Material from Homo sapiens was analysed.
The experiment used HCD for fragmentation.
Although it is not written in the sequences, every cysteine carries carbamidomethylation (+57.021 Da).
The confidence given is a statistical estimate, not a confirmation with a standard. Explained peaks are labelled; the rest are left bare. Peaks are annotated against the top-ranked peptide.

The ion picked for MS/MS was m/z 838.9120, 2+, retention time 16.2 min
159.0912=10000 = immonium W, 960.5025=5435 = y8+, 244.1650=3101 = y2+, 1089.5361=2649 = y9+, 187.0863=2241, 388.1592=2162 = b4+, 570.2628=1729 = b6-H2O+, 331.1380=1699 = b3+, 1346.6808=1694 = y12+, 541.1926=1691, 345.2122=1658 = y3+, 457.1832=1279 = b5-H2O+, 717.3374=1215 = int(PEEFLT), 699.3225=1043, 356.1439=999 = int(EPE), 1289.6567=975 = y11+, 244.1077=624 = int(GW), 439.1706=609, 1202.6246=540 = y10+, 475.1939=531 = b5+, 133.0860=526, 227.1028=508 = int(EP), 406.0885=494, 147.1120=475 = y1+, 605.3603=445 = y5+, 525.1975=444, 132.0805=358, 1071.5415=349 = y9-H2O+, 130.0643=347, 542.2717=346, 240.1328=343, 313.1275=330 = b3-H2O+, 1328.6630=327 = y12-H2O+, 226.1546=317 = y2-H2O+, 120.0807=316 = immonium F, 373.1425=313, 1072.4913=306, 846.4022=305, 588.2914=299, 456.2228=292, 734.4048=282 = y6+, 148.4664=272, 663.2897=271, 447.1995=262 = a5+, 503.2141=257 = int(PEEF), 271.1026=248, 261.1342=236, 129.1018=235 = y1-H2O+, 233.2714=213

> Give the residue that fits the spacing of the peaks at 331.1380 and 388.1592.
The gap equals 57.0212 and corresponds to glycine (G), which has a residue mass of 57.0215.

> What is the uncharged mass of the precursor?
Multiplying (m/z − 1.00728) by 2 gives a neutral mass of 1675.809 Da.

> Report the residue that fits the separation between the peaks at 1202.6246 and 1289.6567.
The gap amounts to 87.0321; the matching residue is serine (S) at residue mass 87.0320.

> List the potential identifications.
SGWGSIEPEEFLTPK [99%]

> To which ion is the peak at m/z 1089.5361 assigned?
The signal at m/z 1089.5361 corresponds to y9+, namely the last 9 residues (EPEEFLTPK), charge 1+.

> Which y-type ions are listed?
y1, y2, y3, y5, y6, y8, y9, y10, y11 and y12.